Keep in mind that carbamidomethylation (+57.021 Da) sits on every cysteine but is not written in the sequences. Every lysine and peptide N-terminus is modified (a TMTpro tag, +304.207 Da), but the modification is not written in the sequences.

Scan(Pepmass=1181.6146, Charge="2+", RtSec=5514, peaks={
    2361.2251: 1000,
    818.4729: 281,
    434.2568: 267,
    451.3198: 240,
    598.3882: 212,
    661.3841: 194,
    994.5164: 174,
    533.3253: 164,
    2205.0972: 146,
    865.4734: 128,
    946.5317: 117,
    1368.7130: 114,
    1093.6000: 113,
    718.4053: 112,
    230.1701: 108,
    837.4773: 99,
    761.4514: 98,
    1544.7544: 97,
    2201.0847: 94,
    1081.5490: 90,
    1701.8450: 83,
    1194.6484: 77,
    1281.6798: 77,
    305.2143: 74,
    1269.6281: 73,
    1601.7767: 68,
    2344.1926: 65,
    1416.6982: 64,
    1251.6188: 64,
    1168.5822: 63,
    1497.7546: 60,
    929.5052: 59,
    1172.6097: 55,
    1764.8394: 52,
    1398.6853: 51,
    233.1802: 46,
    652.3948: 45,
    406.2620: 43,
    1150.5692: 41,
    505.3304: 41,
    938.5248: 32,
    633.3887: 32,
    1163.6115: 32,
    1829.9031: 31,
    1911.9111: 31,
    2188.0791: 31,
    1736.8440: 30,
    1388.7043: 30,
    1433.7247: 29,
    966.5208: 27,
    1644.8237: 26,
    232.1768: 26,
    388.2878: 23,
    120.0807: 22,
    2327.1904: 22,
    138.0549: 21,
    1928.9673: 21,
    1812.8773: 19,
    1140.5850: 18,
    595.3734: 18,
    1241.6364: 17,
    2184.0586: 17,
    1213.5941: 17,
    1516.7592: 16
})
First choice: EVQGFESSTFQGYFK
Match confidence: confident, 99%
Runners-up: none
Mods: only the fixed ones; Precursor error: +0.4 ppm; Share of listed intensity explained: 69%; From protein: Gelsolin (Gsn, Q68FP1); Position in protein: 146-160; Organism: Rattus norvegicus; Order not fixed by the main ion series: none
Fragment ions:
y4	818.4729
b1	434.2568
y1	451.3198
y2	598.3882
b3	661.3841
b6	994.5164
b2	533.3253
b5	865.4734
y5	946.5317
y9	1368.7130
y6	1093.6000
b4	718.4053
a5	837.4773
y3	761.4514
b11	1544.7544
b7	1081.5490
y12	1701.8450
y7	1194.6484
y8	1281.6798
cleaved tag	305.2143
b9	1269.6281
b12	1601.7767
b10	1416.6982
b9-H2O	1251.6188
b8	1168.5822
y10	1497.7546
y5-NH3	929.5052
p-H2O++	1172.6097
b13	1764.8394
b10-H2O	1398.6853
a1	406.2620
b8-H2O	1150.5692
a2	505.3304
a3	633.3887
y13	1829.9031
b14	1911.9111
a13	1736.8440
a10	1388.7043
a6	966.5208
y11	1644.8237
Imm-F	120.0807
y14	1928.9673
y13-NH3	1812.8773
a8	1140.5850
a9	1241.6364
a11	1516.7592

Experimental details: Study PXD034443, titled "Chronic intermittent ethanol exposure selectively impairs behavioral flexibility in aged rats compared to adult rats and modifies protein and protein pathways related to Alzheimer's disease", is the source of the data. Sample source (organism): Rattus norvegicus. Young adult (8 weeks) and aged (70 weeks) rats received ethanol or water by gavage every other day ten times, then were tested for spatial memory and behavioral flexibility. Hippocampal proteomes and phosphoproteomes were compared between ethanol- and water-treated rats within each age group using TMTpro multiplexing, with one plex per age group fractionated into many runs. The sample: material: hippocampus; time: young adult (8 weeks old at start); tmt mix: ethanol gavage and water gavage rats; fraction: 4. Protease: trypsin. The data come from Q Exactive HF.